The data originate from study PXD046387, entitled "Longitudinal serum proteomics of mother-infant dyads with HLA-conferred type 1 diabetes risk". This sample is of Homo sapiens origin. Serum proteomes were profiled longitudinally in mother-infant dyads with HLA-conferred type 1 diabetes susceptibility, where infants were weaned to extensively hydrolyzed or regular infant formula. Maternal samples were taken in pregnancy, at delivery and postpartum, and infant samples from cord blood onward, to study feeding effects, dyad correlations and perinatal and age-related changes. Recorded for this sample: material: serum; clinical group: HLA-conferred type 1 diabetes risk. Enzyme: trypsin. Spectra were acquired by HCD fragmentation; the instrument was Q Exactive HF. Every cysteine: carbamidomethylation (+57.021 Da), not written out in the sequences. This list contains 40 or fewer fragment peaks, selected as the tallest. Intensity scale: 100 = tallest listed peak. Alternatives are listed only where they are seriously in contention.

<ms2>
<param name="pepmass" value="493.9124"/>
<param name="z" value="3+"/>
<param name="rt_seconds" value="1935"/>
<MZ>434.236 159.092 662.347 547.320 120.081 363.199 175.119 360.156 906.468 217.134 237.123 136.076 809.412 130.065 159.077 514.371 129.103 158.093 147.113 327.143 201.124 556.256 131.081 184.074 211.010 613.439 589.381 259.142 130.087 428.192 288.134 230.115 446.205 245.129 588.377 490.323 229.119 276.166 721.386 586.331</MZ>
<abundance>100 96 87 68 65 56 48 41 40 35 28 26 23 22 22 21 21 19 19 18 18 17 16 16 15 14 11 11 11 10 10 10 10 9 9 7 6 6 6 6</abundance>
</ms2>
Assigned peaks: 175.119 [y(1)+ +R], 276.166 [y(2)+ +T], 363.199 [y(3)+ +S], 434.236 [y(4)+ +A], 547.320 [y(5)+ +L], 662.347 [y(6)+ +D], 809.412 [y(7)+ +F], 906.468 [y(8)+ +P], 159.077 [b(2)+ +GT], 446.205 [b(4)+ +WT], 158.093 [y(1)-NH3+], 259.142 [y(2)-NH3+], 327.143 [b(3)-H2O+], 428.192 [b(4)-H2O+], 556.256 [b(5)-H2O+], 131.081 [a(2)+], 201.124 [DL-CO internal], 217.134 [PF-CO internal], 229.119 [DL internal], 230.115 [TQ internal], 245.129 [PF internal], 288.134 [TW internal], 360.156 [PFD internal], 120.081 [immonium F], 159.092 [immonium W]
Potential peptides: {"GTWTQPFDLASTR": 0.99}
Modified residues: none
Precursor error: -0.0 ppm
Bonds covered: 10 of 12
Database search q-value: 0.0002
Species: Homo sapiens